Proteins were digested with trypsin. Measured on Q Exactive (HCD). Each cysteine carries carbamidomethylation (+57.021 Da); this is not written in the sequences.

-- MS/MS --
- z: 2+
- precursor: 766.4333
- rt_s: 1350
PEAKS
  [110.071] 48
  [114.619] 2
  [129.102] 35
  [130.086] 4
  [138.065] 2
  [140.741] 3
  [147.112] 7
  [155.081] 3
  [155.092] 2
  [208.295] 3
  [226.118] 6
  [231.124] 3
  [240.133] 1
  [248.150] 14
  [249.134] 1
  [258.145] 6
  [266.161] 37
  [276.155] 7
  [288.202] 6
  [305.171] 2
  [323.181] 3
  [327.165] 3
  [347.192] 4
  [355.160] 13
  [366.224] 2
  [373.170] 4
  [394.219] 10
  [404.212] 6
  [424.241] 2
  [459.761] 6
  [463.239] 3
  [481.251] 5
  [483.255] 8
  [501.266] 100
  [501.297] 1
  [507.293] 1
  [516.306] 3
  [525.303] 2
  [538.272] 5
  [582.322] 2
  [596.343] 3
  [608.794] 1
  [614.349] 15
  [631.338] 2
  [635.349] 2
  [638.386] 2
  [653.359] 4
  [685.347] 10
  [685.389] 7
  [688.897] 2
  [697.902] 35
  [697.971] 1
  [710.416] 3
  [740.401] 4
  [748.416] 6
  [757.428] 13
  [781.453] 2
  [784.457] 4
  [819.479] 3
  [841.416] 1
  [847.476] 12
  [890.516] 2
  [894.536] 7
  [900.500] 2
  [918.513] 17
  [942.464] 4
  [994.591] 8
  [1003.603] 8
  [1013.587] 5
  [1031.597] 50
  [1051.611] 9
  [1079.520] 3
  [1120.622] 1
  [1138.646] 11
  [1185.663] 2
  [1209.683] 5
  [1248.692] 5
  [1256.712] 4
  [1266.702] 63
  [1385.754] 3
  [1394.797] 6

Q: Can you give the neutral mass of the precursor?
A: It comes to 1530.852 Da, via (m/z − 1.00728) × 2.

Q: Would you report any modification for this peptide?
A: No, none to report.

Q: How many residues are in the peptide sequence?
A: It has 16 residues.

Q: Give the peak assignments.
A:
mz,ion
110.071,imm. H
129.102,y1-H2O
130.086,y1-NH3
147.112,y1
155.081,internal GP
226.118,internal PGA
248.150,b2-H2O
249.134,b2-NH3
258.145,y2-H2O
266.161,b2
276.155,y2
305.171,b3-H2O
323.181,b3
347.192,y3
355.160,internal PGAE
366.224,a4
394.219,b4
404.212,y4
424.241,b9^2
459.761,b10^2
463.239,b5-H2O
481.251,b5
483.255,y5-H2O
501.266,y5
507.293,b11-H2O^2
516.306,b11^2
538.272,b6
596.343,y6-H2O
614.349,y6
685.389,y7
688.897,y15-H2O^2
697.902,y15^2
748.416,b8
757.428,precursor-H2O^2
784.457,y8
819.479,a9
847.476,b9
890.516,a10
900.500,b10-H2O
918.513,b10
994.591,y10
1003.603,a11
1013.587,b11-H2O
1031.597,b11
1051.611,y11
1138.646,y12
1185.663,b13
1209.683,y13
1248.692,y14-H2O
1256.712,b14
1266.702,y14
1385.754,b15
1394.797,y15

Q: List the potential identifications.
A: HKGASGPLVALPGAEK
ID confidence: confident, 99%
Other possibilities: none found

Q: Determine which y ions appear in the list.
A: y1, y2, y3, y4, y5, y6, y7, y8, y10, y11, y12, y13, y14 and y15.